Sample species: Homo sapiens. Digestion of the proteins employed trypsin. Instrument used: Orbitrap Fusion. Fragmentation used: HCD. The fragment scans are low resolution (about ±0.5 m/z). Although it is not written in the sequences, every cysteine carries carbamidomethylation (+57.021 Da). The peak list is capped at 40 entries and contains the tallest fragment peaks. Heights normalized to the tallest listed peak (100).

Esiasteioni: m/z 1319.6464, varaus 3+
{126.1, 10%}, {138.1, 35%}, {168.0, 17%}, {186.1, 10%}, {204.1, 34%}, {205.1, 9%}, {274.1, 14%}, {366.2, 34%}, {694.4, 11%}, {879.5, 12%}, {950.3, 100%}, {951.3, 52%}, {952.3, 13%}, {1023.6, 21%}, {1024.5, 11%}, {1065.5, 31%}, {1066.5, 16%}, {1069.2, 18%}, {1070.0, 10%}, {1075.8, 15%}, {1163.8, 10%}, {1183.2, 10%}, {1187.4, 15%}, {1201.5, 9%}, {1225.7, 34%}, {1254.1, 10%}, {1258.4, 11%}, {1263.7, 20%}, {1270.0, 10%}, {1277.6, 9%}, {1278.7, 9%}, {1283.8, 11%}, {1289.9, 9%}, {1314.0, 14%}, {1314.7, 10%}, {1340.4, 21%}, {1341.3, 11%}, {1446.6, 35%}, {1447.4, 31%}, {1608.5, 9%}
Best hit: APDAGGCLHADPDLGVLCPTGCQLQEALLQQERPIR via the M+1 peak - 0.35 / anything else - 0.65
Fragment ions:
mz,ion
879.5,b9
950.3,b10
951.3,b10+i
1065.5,b11
1066.5,b11+i
1069.2,y18(2+)
1201.5,y32(3+)
1263.7,y34(3+)
1277.6,b13
1278.7,b13+i
1283.8,y22(2+)
1340.4,y23(2+)
1446.6,y25(2+)